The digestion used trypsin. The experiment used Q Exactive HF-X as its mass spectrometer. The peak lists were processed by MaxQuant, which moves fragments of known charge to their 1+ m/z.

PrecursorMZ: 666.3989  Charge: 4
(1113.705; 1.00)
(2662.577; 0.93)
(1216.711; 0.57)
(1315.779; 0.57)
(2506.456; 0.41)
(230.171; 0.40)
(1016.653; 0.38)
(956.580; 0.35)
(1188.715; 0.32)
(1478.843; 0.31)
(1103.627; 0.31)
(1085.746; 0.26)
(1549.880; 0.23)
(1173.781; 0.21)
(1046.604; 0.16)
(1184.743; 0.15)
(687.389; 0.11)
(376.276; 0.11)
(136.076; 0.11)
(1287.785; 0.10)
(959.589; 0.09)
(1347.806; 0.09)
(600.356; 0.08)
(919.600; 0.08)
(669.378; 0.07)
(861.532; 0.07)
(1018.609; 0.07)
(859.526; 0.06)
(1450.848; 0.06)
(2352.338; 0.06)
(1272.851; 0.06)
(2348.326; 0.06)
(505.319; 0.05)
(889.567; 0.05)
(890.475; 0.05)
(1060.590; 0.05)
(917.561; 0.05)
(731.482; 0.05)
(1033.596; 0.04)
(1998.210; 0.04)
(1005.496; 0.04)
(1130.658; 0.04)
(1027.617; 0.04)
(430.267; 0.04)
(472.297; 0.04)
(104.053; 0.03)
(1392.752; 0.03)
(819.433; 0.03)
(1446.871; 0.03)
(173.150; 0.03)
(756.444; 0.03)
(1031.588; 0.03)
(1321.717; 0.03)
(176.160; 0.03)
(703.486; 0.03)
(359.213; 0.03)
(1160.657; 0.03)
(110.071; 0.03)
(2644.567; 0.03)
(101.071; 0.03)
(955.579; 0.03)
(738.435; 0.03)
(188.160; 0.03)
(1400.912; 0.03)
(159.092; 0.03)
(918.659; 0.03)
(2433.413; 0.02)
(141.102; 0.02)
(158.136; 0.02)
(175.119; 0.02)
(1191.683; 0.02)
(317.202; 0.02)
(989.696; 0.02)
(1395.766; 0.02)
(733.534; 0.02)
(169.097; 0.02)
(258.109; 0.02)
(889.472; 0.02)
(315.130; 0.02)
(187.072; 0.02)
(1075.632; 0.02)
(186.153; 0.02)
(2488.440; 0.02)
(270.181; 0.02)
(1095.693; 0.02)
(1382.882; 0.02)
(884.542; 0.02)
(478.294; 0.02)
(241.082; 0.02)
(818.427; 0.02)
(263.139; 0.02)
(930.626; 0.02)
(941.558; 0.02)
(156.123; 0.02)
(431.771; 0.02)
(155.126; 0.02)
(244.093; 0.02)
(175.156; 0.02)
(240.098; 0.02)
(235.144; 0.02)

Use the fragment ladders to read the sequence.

Since the precursor at m/z 666.3989 has charge 4+, its neutral mass is 2661.566 Da.

The y ions, taken from the C-terminus, build up from water plus a proton (19.018):
y1 376.276: +357.258 = K(+229.16)
y2 505.319: +129.043 = E
y4 919.600: +414.281 = a gap consistent with G + K(+229.16)
y5 1016.653: +97.053 = P
y6 1113.705: +97.052 = P
y7 1184.743: +71.038 = A
y8 1347.806: +163.063 = Y
y9 1446.871: +99.065 = V
Between the last y ion and the whole peptide (MH+): 1215.70 = an unread stretch

b ions, from the N-terminus, starting at a proton (1.007):
b1 317.202: +316.195 = S with the terminal +229.16
b3 731.482: +414.280 = a gap consistent with G + K(+229.16)
b4 917.561: +186.079 = W
b5 1046.604: +129.043 = E
b6 1103.627: +57.023 = G
b7 1216.711: +113.084 = L/I
b8 1315.779: +99.068 = V
b9 1478.843: +163.064 = Y
b10 1549.880: +71.037 = A

What the steps support is (+229.16)-S[414.280 Da]WEGLVYAPP[414.281 Da]EK(+229.16); they leave the rest open. Mass does not tell L from I, so L stands for either.

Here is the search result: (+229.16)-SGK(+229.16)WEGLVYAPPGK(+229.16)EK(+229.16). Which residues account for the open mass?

Gap 414.280 -> GK(+229.16) (414.279)
Gap 414.281 -> GK(+229.16) (414.279)
Calculated mass 2661.567 Da; observed 2661.566 Da.

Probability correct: 99%
Peak labels:
- 136.076: immonium Y
- 141.102: internal AP-CO
- 159.092: immonium W
- 169.097: internal AP
- 187.072: internal EG
- 230.171: intact tag
- 235.144: internal VY-CO
- 263.139: internal VY
- 270.181: internal GLV
- 317.202: b1
- 376.276: y1
- 505.319: y2
- 703.486: a3
- 731.482: b3
- 738.435: internal PPGK(+229.16)E
- 889.567: a4
- 917.561: b4
- 919.600: y4
- 1016.653: y5
- 1018.609: a5
- 1046.604: b5
- 1075.632: a6
- 1095.693: y6-H2O
- 1103.627: b6
- 1113.705: y6
- 1184.743: y7
- 1188.715: a7
- 1216.711: b7
- 1287.785: a8
- 1315.779: b8
- 1347.806: y8
- 1446.871: y9
- 1450.848: a9
- 1478.843: b9
- 1549.880: b10
- 2662.577: precursor